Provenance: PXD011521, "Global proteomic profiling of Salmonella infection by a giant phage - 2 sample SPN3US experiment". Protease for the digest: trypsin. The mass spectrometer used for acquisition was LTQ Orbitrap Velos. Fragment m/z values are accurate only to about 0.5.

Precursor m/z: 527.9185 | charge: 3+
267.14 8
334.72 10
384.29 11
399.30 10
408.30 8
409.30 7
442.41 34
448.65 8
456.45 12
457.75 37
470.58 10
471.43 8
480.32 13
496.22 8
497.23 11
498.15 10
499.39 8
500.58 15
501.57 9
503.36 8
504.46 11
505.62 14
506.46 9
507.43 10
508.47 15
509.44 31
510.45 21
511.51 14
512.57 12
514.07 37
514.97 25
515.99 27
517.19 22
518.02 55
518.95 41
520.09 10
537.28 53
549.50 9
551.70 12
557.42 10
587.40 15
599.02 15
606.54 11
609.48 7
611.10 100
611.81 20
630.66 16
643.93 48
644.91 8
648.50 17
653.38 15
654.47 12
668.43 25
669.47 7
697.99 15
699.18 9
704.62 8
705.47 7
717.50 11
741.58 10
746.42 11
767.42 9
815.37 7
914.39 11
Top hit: QHGYETVVMGASFR
Confidence: firm, 99%
Molecular formula: C69H104N20O21S
Precursor mass error: -4.4 ppm
Intensity explained: 22%
Measured neutral mass: 1580.734 Da
Fragment matches: 384.29 -> y7^2, 408.30 -> b7^2, 448.65 -> b8-H2O^2, 457.75 -> b8^2, 480.32 -> y4, 537.28 -> y5, 551.70 -> b10^2, 587.40 -> b11^2, 630.66 -> y11^2 or b12^2, 668.43 -> y6, 669.47 -> y6 isotope, 704.62 -> b13^2, 767.42 -> y7, 815.37 -> b7, 914.39 -> b8